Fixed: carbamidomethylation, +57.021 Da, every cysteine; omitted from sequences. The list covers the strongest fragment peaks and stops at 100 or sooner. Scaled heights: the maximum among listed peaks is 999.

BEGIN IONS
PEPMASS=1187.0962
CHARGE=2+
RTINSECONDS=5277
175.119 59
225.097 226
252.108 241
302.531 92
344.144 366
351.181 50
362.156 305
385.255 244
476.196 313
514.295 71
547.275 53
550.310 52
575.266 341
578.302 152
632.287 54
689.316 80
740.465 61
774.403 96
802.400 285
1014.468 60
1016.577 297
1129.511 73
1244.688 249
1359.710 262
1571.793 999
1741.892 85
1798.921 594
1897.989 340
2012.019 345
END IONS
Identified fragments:
175.12  y(1)
225.10  b(2)
252.11  internal HN
344.14  b(3)-H2O
362.16  b(3)
385.26  y(3)
476.20  b(4)
514.30  y(4)
547.28  a(5)
575.27  b(5)
632.29  b(6)
689.32  b(7)
740.47  y(6)
774.40  a(8)
802.40  b(8)
1014.47  b(10)
1016.58  y(8)
1129.51  b(11)
1244.69  y(10)
1359.71  y(11)
1571.79  y(13)
1741.89  y(15)
1798.92  y(16)
1897.99  y(17)
2012.02  y(18)
Candidate: SHHNVGGLPDDLDFELIEPLR
How sure: firm
Elemental formula: C105H161N29O34 | Calculated mass: 2372.1761 Da | Matched intensity: 95% | Bonds covered: 14 of 20 | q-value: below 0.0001 | Neutral mass: 2372.178 Da

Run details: The origin of the sample is Microbacterium sp. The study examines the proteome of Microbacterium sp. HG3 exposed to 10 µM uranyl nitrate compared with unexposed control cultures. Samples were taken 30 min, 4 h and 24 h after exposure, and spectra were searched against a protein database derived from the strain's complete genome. Experimental condition: strain: HG3. Enzymatic digestion was performed using trypsin. The spectra were recorded on Q Exactive HF.